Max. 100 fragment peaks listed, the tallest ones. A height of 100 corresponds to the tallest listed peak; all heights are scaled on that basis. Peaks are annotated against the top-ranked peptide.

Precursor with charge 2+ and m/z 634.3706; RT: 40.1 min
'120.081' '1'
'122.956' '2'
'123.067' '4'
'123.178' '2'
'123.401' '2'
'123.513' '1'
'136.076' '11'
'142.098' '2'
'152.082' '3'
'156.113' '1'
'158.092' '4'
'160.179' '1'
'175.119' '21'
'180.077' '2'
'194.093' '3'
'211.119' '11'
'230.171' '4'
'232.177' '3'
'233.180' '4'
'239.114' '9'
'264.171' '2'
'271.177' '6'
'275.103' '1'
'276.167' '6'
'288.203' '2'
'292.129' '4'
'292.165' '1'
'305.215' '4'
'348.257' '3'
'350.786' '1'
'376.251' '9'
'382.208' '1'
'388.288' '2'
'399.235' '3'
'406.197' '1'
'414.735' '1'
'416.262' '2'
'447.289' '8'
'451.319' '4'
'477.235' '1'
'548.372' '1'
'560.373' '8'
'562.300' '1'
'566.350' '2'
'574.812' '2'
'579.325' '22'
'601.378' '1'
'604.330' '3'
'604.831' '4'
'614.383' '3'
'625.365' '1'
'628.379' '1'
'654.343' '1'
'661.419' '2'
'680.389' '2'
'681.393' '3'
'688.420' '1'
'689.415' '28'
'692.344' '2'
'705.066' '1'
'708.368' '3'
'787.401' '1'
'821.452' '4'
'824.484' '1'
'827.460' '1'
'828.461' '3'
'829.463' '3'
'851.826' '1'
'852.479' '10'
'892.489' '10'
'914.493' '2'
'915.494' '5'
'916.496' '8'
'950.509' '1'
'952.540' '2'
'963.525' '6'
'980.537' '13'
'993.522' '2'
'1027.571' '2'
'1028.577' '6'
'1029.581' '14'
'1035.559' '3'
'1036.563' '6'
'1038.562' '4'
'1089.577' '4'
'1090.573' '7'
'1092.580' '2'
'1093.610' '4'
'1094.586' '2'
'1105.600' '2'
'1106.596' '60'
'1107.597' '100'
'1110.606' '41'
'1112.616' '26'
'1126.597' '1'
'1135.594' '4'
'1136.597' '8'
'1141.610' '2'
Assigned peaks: 175.119 (y1), 288.203 (y2), 416.262 (y3), 579.325 (y4), 708.368 (y5), 821.452 (y6), 892.489 (y7), 376.251 (b1), 447.289 (b2), 560.373 (b3), 689.415 (b4), 852.479 (b5), 980.537 (b6), 158.092 (y1-NH3), 271.177 (y2-NH3), 399.235 (y3-NH3), 562.300 (y4-NH3), 348.257 (a1), 661.419 (a4), 824.484 (a5), 952.540 (a6), 625.365 (p-H2O 2+), 406.197 (internal IEY), 477.235 (internal AIEY), 136.076 (Imm-Y), 305.215 (whole tag)
Rank 1: [+304.2071]-AAIEYQLR
Certainty: very high, 99%
Modifications: a TMTpro tag on the N-terminus; Precursor mass error: +0.8 ppm; Share of listed intensity explained: 29%; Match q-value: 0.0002; Stretches of unproven order: none

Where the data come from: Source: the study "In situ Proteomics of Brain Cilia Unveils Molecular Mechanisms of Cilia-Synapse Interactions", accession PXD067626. Taxon: Mus musculus. Conditions of this sample: extract: streptavidin-enriched biotinylated proteins; fraction: fraction 5. Enzyme used for proteolysis: trypsin. MS/MS fragmentation: HCD.